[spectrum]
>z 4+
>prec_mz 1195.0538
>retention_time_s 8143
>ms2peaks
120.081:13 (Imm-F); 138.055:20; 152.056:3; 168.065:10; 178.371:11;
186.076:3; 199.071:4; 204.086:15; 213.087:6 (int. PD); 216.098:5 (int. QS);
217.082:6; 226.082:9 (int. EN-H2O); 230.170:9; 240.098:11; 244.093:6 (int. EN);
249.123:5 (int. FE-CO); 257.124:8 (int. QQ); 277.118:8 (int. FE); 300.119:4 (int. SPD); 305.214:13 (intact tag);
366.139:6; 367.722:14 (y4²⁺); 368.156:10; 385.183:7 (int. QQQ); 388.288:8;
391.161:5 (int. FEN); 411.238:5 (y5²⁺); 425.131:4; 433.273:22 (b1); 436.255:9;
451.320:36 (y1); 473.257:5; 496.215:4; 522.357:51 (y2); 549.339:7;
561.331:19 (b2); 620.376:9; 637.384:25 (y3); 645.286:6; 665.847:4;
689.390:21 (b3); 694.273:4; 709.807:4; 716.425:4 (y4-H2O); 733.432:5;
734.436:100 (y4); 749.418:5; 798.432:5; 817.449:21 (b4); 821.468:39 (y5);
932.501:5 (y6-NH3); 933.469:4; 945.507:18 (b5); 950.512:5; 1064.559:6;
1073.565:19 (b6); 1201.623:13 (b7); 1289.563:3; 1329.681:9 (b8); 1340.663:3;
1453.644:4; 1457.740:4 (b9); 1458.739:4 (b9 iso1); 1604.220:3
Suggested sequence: [+304.2071]-QQQQQQQQQQQEQQHSSFEDELS[+79.9663]EVFENQSPDAK[+304.2071] (30%); or [+304.2071]-QQQQQQQQQQQEQQHS[+79.9663]SFEDELSEVFENQSPDAK[+304.2071] (30%); or [+304.2071]-QQQQQQQQQQQEQQHSS[+79.9663]FEDELSEVFENQSPDAK[+304.2071] (30%)
Same sequence; the site is what is uncertain.
Measured neutral mass: 4776.186 Da

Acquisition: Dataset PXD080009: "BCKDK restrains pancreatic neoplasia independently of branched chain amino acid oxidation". organism=Mus musculus. Recorded for this sample: material: pancreas tissue; extract: phosphopeptide enrichment (Fe-NTA). Enzyme used for proteolysis: trypsin. Instrument = Orbitrap Fusion Lumos; fragmentation = HCD.